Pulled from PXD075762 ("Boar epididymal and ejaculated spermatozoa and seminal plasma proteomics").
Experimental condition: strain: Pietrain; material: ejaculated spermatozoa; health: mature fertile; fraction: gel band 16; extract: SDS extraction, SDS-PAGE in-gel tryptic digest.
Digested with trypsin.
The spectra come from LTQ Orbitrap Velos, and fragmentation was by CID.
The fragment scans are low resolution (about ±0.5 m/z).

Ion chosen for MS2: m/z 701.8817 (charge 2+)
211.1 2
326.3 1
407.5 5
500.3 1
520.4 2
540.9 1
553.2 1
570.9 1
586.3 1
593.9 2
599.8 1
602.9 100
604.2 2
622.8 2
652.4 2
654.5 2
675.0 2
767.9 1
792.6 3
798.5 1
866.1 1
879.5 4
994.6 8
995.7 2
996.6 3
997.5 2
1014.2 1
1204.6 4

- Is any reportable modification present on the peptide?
  No modifications to list.

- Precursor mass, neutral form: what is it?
  Take the m/z, subtract 1.00728, multiply what remains by 2, and you get 1401.749 Da.

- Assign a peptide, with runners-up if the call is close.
  #1 VVPIDSSANLPYK 99%

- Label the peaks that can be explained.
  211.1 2 ?
326.3 1 ?
407.5 5 y3
500.3 1 ?
520.4 2 y4
540.9 1 ?
553.2 1 ?
570.9 1 ?
586.3 1 ?
593.9 2 ?
599.8 1 ?
602.9 100 y11²⁺
604.2 2 ?
622.8 2 ?
652.4 2 ?
654.5 2 ?
675.0 2 ?
767.9 1 ?
792.6 3 y7
798.5 1 ?
866.1 1 ?
879.5 4 y8
994.6 8 y9
995.7 2 y9+i
996.6 3 b10
997.5 2 b10+i
1014.2 1 ?
1204.6 4 y11

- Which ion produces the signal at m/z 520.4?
  m/z 520.4 is y4: the last 4 residues (LPYK), charge 1+.

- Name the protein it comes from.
  Uncharacterized protein (A0A8D1E8J2), residues 131 to 143.